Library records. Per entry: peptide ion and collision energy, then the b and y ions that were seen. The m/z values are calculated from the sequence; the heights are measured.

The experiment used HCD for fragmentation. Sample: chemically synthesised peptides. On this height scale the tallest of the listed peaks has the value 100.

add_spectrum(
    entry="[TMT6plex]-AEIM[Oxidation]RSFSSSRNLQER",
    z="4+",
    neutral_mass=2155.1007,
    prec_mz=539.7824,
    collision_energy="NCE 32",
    x=[175.119, 430.250, 432.220, 499.928, 538.776, 543.334, 545.304, 576.293, 612.310, 618.323, 655.826, 659.347, 661.337],
    i=[100, 100, 25, 25, 50, 50, 25, 75, 50, 25, 100, 50, 100],
    ann=["y1", "b2", "y3", "b11+++", "y9++", "b3", "y4", "y14+++", "y10++", "b14+++", "y11++", "y5", "b15+++"]
)

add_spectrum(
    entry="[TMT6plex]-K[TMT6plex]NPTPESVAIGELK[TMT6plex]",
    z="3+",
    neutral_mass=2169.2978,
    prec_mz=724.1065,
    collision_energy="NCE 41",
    x=[294.218, 351.239, 376.276, 399.766, 450.289, 489.360, 498.816, 563.337, 587.428, 606.853, 618.402, 656.387, 675.424, 691.906, 701.471, 748.448, 776.959, 788.508, 798.524, 859.545, 899.571, 958.613, 1045.646, 1125.667, 1174.688, 1212.699, 1271.741, 1311.767, 1382.804],
    i=[15, 80, 71, 28, 100, 50, 3, 74, 26, 85, 15, 21, 84, 19, 36, 1, 1, 27, 5, 24, 13, 4, 5, 4, 2, 4, 7, 2, 2],
    ann=["b1++", "b2++", "y1", "b3++", "b4++", "y2", "b5++", "b6++", "b1", "b7++", "y3", "b8++", "y4", "b9++", "b2", "b10++", "b11++", "y5", "b3", "y6", "b4", "y7", "y8", "b6", "y9", "b7", "y10", "b8", "b9"]
)

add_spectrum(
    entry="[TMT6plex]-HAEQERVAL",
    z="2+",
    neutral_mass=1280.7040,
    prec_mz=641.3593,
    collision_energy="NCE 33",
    x=[132.102, 203.139, 348.187, 367.229, 412.709, 438.266, 458.309, 490.759, 540.293, 567.309, 575.812, 587.351, 695.367, 715.410, 824.410, 844.452, 915.489],
    i=[5, 15, 8, 84, 12, 32, 39, 100, 28, 59, 66, 8, 15, 29, 25, 20, 76],
    ann=["y1", "y2", "b4++", "b1", "b5++", "b2", "y4", "b6++", "b7++", "b3", "b8++", "y5", "b4", "y6", "b5", "y7", "y8"]
)

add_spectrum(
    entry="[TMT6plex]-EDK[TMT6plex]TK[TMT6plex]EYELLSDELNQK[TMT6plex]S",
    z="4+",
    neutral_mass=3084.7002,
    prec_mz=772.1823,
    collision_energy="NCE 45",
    x=[106.050, 359.213, 416.252, 430.606, 463.308, 466.776, 473.620, 474.240, 527.975, 570.989, 591.366, 608.683, 645.405, 646.378, 675.389, 688.385, 705.409, 709.927, 713.731, 791.458, 818.493, 831.498, 855.979, 912.522, 932.545, 947.536, 969.064, 1070.093, 1134.614],
    i=[2, 14, 2, 1, 68, 2, 24, 35, 16, 100, 28, 33, 6, 13, 7, 14, 44, 17, 25, 13, 10, 4, 45, 13, 3, 3, 5, 11, 3],
    ann=["y1", "b1", "b3++", "b5+++", "y2", "b4++", "b6+++", "b2", "b7+++", "b8+++", "y3", "b9+++", "b5++", "b10+++", "b11+++", "y10++", "y4", "b6++", "b12+++", "b7++", "y5", "b3", "b8++", "b9++", "b4", "y6", "b10++", "b12++", "b13++"]
)

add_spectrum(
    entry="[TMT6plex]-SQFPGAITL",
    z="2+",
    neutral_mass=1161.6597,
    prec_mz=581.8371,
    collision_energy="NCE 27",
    x=[132.102, 233.150, 346.234, 417.271, 445.261, 571.345, 592.329, 746.403, 817.441, 930.525, 1031.572],
    i=[6, 86, 5, 2, 5, 9, 43, 25, 100, 79, 2],
    ann=["y1", "y2", "y3", "y4", "b2", "y6", "b3", "b5", "b6", "b7", "b8"]
)

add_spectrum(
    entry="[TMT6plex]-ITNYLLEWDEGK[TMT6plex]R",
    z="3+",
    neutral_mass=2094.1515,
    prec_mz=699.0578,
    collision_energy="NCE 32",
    x=[175.119, 295.203, 343.254, 359.724, 417.238, 444.302, 510.277, 558.345, 574.799, 589.398, 631.341, 687.883, 718.441, 721.408, 769.414, 826.436, 833.468, 834.492, 876.960, 947.576, 961.027, 1019.547, 1076.619, 1148.590, 1261.674, 1377.725],
    i=[15, 35, 19, 100, 6, 5, 61, 12, 4, 3, 9, 5, 7, 26, 6, 7, 11, 26, 45, 14, 20, 9, 30, 6, 4, 25],
    ann=["y1", "y3++", "b1", "y4++", "y5++", "b2", "y6++", "b3", "y7++", "y3", "y8++", "y9++", "y4", "b4", "y10++", "y11++", "y5", "b5", "y12++", "b6", "b12++", "y6", "b7", "y7", "y8", "b9"]
)

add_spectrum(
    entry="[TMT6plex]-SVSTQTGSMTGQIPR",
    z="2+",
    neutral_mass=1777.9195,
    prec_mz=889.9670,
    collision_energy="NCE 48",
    x=[175.119, 272.172, 317.202, 385.256, 416.271, 503.303, 570.336, 604.350, 671.383, 732.409, 833.457, 890.478, 946.477, 977.510, 1047.525],
    i=[40, 47, 100, 5, 38, 35, 11, 21, 4, 20, 7, 7, 8, 13, 5],
    ann=["y1", "y2", "b1", "y3", "b2", "b3", "y5", "b4", "y6", "b5", "b6", "b7", "y9", "b8", "y10"]
)

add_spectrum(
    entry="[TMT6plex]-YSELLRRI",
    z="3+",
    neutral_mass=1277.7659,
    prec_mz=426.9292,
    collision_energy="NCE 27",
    x=[132.102, 279.198, 288.203, 335.740, 393.234, 443.777, 480.266, 496.292, 609.308, 722.392],
    i=[2, 29, 5, 82, 15, 9, 28, 8, 100, 16],
    ann=["y1", "y4++", "y2", "y5++", "b1", "y7++", "b2", "b6++", "b3", "b4"]
)

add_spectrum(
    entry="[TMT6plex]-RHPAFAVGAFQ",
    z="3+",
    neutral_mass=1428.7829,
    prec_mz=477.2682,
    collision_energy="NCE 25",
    x=[147.076, 294.145, 455.266, 504.801, 533.311, 568.830, 642.364, 1136.653],
    i=[30, 10, 3, 5, 25, 100, 49, 1],
    ann=["y1", "y2", "b6++", "b7++", "b8++", "b9++", "b10++", "b9"]
)

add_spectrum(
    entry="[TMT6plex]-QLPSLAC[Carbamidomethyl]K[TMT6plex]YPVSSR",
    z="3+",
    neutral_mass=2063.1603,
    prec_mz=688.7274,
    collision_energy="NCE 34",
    x=[175.119, 358.229, 471.313, 545.304, 678.907, 760.439, 797.435, 853.977],
    i=[100, 67, 50, 17, 33, 50, 83, 33],
    ann=["y1", "b1", "b2", "y5", "b8++", "b9++", "y12++", "y13++"]
)

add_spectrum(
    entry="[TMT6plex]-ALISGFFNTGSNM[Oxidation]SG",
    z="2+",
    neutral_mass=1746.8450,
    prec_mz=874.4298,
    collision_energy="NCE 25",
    x=[301.207, 310.107, 414.291, 424.150, 511.182, 527.375, 568.203, 614.407, 669.251, 671.429, 783.294, 818.497, 930.362, 965.566, 1079.609, 1180.656, 1237.678, 1324.710, 1438.753],
    i=[8, 50, 25, 34, 17, 58, 25, 28, 34, 20, 17, 89, 9, 100, 81, 64, 31, 37, 33],
    ann=["b1", "y3", "b2", "y4", "y5", "b3", "y6", "b4", "y7", "b5", "y8", "b6", "y9", "b7", "b8", "b9", "b10", "b11", "b12"]
)